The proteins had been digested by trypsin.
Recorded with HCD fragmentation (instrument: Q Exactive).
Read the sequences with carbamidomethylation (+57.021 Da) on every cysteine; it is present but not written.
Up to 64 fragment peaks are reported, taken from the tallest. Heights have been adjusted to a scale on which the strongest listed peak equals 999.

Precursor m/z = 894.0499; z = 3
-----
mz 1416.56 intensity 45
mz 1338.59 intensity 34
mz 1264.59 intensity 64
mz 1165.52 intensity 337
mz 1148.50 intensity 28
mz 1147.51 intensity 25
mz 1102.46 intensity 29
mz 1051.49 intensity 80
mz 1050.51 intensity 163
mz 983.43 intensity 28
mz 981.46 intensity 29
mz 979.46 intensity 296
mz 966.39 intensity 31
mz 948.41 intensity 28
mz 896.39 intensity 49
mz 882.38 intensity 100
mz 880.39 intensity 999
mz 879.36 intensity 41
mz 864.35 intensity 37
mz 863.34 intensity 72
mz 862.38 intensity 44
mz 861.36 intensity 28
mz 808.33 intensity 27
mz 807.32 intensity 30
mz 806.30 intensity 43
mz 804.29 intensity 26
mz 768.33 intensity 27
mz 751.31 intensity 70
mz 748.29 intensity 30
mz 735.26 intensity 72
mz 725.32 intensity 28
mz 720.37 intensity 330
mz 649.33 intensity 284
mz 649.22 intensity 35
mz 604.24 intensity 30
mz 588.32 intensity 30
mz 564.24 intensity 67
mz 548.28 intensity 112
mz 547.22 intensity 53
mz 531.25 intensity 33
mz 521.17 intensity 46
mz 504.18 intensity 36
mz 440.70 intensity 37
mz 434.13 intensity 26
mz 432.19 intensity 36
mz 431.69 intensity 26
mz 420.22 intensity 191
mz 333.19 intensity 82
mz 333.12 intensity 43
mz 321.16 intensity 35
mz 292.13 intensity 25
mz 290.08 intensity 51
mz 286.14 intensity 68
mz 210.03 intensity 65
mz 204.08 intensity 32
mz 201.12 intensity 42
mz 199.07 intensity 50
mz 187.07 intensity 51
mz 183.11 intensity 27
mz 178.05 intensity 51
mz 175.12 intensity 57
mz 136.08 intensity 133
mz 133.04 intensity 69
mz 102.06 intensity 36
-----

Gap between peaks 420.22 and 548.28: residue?
The separation is 128.06, consistent with glutamine (Q) at residue mass 128.06.

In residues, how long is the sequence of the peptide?
26 residues long.

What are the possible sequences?
AGYR[+0.9840]DGFGASGSCEVDAVCATQSGTR - 0.90

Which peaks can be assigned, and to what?
y(8) at 880.39; y(11) at 1165.52; y(7) at 720.37; y(9) at 979.46; y(6) at 649.33; y(4) at 420.22; y(10) at 1050.51; Imm-Y at 136.08; y(5) at 548.28; y(3) at 333.19; b(7)-NH3 at 751.31; Imm-C(cam) at 133.04; int(VDA) at 286.14; b(5) at 564.24; y(12) at 1264.59; y(1) at 175.12; b(5)-NH3 at 547.22; int(DA) at 187.07; int(CE) at 290.08; b(9) at 896.39; b(14) at 1416.56; y(8)-H2O at 862.38; int(CAT) at 333.12; b(9)-NH3 at 879.36; y(8)^2 at 440.70; Imm-E at 102.06; b(4)-NH3 at 432.19; int(CEVD) at 504.18; int(YR[+0.9840]) at 321.16; y(5)-NH3 at 531.25; b(10)-NH3 at 966.39; b(16)-NH3^2 at 807.32; b(6)-NH3 at 604.24; y(11)-NH3 at 1148.50; b(10) at 983.43; y(19)-NH3^2 at 948.41; b(8)-NH3 at 808.33; b(7) at 768.33; y(8)-H2O^2 at 431.69; y(11)-H2O at 1147.51; b(3) at 292.13

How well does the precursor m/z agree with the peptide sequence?
Against the calculated m/z of 894.0503, the error is -0.4 ppm.

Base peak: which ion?
m/z 880.39 is assigned as y(8), that is, the last 8 residues (CATQSGTR), charge 1+.

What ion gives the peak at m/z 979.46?
m/z 979.46 is labelled y(9), which refers to the last 9 residues (VCATQSGTR), charge 1+.